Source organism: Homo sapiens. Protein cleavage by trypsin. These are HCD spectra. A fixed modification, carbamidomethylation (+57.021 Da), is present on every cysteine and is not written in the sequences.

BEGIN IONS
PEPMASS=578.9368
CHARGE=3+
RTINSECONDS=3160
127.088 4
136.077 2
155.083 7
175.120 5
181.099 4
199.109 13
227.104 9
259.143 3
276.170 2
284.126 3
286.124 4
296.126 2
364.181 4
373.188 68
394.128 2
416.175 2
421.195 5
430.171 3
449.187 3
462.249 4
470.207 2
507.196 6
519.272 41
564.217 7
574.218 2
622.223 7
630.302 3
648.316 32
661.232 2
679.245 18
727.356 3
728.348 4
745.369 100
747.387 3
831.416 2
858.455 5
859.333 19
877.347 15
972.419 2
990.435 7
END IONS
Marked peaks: y6 = 745.369; y6++ = 373.188; y4 = 519.272; y5 = 648.316; b8-H2O = 859.333; b6 = 679.245; b8 = 877.347; internal PT = 199.109; internal PE = 227.104; internal PMYDD = 622.223; b5 = 564.217; b9 = 990.435; b2 = 155.083; internal PMYD = 507.196; y7 = 858.455; y1 = 175.120; a4 = 421.195; b3 = 286.124; a2 = 127.088; y3 = 462.249; y6-H2O++ = 364.181; internal PT-H2O = 181.099; y6-NH3 = 728.348; b4 = 449.187; internal PEG = 284.126; y6-H2O = 727.356; y5-H2O = 630.302; y2-NH3 = 259.143; internal PEGW = 470.207; internal YDD = 394.128; b6-H2O = 661.232; imm(Y) = 136.077; b9-H2O = 972.419; y2 = 276.170
Best match: GPMYDDPTLPEGWTR - very high, 99%
Formula: C77H111N19O25S | Calculated monoisotopic mass: 1733.7719 Da | Precursor error: +9.6 ppm | From protein: Methyl-CpG-binding protein 2 (MECP2, P51608) | Position in protein: 92-106 | Protein's organism: Homo sapiens | Observed mass: 1733.789 Da | Order not fixed by the main ion series: G1-P2, P7-T8